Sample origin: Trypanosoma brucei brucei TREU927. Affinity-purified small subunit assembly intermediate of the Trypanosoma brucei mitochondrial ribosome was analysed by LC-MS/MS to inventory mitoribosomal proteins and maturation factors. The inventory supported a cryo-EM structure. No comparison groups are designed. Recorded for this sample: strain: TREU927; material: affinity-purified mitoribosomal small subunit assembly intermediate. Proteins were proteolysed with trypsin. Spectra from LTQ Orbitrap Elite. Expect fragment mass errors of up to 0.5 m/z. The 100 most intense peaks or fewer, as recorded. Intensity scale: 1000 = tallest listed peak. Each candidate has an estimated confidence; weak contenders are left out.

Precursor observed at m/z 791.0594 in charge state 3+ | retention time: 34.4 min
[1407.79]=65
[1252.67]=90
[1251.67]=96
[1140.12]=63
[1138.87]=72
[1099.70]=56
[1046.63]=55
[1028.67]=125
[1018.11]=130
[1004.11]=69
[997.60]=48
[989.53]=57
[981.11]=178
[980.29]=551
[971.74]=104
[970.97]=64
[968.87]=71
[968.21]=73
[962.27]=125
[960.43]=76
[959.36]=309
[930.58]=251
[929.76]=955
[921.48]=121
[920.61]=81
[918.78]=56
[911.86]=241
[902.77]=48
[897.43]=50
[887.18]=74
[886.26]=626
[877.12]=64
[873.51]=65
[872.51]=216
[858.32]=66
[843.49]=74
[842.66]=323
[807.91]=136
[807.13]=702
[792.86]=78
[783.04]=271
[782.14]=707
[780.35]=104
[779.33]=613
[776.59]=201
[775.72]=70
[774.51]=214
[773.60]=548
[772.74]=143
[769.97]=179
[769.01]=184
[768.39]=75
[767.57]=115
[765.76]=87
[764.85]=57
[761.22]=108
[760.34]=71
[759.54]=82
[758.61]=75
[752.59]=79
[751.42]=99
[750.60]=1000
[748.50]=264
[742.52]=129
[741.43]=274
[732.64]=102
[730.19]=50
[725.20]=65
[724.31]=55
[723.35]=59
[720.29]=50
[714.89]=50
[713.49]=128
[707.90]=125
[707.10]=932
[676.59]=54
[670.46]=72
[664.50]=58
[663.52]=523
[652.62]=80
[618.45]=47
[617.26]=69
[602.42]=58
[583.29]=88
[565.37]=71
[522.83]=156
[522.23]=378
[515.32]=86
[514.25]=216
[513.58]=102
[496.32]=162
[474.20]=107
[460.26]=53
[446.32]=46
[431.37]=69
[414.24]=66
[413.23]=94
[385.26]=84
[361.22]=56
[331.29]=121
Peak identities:
- y(13)^2, 750.60
- y(17)^2, 929.76
- y(12)^2, 707.10
- y(14)^2, 807.13
- y(16)^2, 886.26
- y(18)^2, 980.29
- y(11)^2, 663.52
- y(8)^2, 522.23
- y(15)^2, 842.66
- b(10), 959.36
- b(8)-H2O or y(13)-H2O^2, 741.43
- b(5), 514.25
- b(9), 872.51
- b(5)-H2O, 496.32
- b(4), 413.23
- b(6)-H2O, 583.29
- b(5) isotope, 515.32
- b(8), 759.54
- y(17)-H2O^2, 920.61
- b(10) isotope, 960.43
- b(19)^2, 968.21
- b(9) isotope, 873.51
- b(11), 1046.63
Shortlist: {"(pyro)-QSTLTSSALSSPANHNQQVVYR": "99%"}
Modifications: cyclisation to pyroglutamate on the N-terminus | Precursor error: -0.0 ppm | Explained intensity: 46% | Cleavages seen: 10 of 21 | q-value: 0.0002 | Species: Trypanosoma brucei | Neutral mass: 2370.156 Da | Stretches of unproven order: Q1-L4, P12-N14, H15-V19, V20-R22